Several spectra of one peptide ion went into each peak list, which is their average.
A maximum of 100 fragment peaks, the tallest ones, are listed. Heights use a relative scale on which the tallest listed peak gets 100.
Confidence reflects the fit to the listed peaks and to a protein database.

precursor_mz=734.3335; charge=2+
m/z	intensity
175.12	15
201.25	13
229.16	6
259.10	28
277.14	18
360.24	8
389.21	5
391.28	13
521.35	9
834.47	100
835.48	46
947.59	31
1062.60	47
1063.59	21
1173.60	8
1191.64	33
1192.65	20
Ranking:
* EFEDIDNLTESR (0.99)
Monoisotopic mass: 1466.6525 Da
Labelled peaks:
y1: 175.12
b2-H2O: 259.10
b2: 277.14
y6++: 360.24
b3-NH3: 389.21
y3: 391.28
b4: 521.35
y7: 834.47
y7 isotope: 835.48
y8: 947.59
y9: 1062.60
y9 isotope: 1063.59
y10-H2O: 1173.60
y10: 1191.64
y10 isotope: 1192.65

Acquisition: The origin of the sample is Zea mays. The spectra were recorded with HCD fragmentation. Fragments were measured at unit resolution, so match them within 0.5 m/z.